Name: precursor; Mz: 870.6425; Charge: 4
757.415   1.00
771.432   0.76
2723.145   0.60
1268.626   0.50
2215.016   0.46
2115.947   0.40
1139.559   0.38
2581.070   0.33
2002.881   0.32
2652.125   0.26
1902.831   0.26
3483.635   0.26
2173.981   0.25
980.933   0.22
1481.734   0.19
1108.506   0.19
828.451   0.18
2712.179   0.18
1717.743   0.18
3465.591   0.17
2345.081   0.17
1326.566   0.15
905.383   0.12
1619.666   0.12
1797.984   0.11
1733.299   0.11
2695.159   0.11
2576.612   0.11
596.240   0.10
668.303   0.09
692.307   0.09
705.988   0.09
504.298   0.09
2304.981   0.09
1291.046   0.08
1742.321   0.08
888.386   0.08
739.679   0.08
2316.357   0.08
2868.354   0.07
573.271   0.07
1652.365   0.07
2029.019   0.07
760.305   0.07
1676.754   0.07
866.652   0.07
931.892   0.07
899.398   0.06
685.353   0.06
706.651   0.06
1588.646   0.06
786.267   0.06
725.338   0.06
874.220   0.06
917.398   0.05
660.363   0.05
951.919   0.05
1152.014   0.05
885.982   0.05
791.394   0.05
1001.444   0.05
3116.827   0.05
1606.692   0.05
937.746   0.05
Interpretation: NHEEEM(ox)KEFSSQLAGQVNVEM(diox)DAAPGVDLTR
Estimated confidence: 35%
Annotated peaks: y6 at 660.363, b18 3+ at 692.307, b19 3+ at 725.338, y7 at 757.415, b6 at 786.267, y8 at 828.451, b17 2+ at 980.933, b20 2+ at 1152.014, b22 2+ at 1291.046, b23 2+ at 1326.566, b13-NH3 at 1588.646, b19 at 2173.981, b22 at 2581.070, b23 at 2652.125, a24 at 2695.159, b24 at 2723.145

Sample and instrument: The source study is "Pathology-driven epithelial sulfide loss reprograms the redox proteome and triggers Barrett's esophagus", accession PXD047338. organism=Homo sapiens. Sample details: material: esophageal biopsy. Enzyme: trypsin. The mass spectrometer was timsTOF Pro 2.